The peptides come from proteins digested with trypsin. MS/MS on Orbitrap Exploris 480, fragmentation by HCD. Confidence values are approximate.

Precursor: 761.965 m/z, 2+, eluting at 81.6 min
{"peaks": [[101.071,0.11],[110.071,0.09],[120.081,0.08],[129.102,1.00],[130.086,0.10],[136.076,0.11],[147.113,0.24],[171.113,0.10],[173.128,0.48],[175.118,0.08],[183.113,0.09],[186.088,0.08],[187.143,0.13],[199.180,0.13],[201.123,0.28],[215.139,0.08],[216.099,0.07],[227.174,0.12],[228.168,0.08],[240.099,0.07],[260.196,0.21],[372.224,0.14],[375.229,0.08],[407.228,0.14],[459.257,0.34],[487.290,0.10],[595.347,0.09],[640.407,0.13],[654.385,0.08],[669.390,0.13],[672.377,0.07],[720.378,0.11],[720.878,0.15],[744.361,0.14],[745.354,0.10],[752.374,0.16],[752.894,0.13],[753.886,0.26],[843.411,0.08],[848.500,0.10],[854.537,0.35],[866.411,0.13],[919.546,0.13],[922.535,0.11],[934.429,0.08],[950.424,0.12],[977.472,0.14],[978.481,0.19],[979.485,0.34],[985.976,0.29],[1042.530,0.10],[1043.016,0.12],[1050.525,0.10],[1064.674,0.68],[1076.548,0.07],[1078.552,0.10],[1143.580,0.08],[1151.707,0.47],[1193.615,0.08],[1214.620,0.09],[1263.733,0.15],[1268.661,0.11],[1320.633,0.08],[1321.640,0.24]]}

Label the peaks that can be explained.
  147.113 y1 +K
  260.196 y2 +I
  375.229 y3 +D
  854.537 y8
  1064.674 y10 +PL
  1151.707 y11 +S
  640.407 y12 2+ +K
  372.224 b4
  459.257 b5 +S
  669.390 b7 +PL
  922.535 b10 +PGV
  1263.733 b13 +ILD
  129.102 y1-H2O
  130.086 y1-NH3
  595.347 PGVILD internal

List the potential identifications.
SGVKSPLPGVILDIK
Match confidence: 0.99
Likely also present: VTIGDIDENIAHVEVNGTPYK (3+, m/z 762.05): b2 201.123, y3 407.228, b8 843.411, y10 1143.580, y11 1214.620